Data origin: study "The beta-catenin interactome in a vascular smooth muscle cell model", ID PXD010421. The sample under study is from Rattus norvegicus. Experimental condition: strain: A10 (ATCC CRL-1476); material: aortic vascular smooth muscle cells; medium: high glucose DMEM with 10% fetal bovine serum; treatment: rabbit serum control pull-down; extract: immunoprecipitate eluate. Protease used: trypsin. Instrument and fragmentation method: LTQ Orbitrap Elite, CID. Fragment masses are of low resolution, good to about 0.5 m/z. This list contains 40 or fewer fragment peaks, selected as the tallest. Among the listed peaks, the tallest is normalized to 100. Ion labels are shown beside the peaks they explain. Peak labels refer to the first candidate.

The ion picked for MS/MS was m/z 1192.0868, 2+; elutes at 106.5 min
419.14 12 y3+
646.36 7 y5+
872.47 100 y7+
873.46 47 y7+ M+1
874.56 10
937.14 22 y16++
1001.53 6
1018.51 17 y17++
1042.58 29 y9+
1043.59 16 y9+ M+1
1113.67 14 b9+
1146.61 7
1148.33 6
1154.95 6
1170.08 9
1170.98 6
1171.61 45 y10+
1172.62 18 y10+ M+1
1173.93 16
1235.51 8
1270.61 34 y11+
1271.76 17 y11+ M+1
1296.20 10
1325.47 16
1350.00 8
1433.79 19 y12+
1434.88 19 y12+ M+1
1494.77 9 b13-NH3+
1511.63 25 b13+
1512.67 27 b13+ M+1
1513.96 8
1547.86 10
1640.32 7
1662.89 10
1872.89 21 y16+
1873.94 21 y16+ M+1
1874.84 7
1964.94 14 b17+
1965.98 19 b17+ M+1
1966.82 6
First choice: FEAYPNDLYVEGLPENIPFR
ID confidence: 90%
Also possible: none close
Formula: C112H159N25O33
Calculated mass: 2382.1532 Da
Precursor mass error: +2.4 ppm
Share of listed intensity explained: 78%
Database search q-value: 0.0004
Source protein: General transcription factor II-I (Gtf2i, Q5U2Y1)
Protein's organism: Rattus norvegicus
Measured neutral mass: 2382.159 Da
Residues the ladder does not order: F1-A3, P5-L8, G12-L13, P14-E15, N16-I17, P18-R20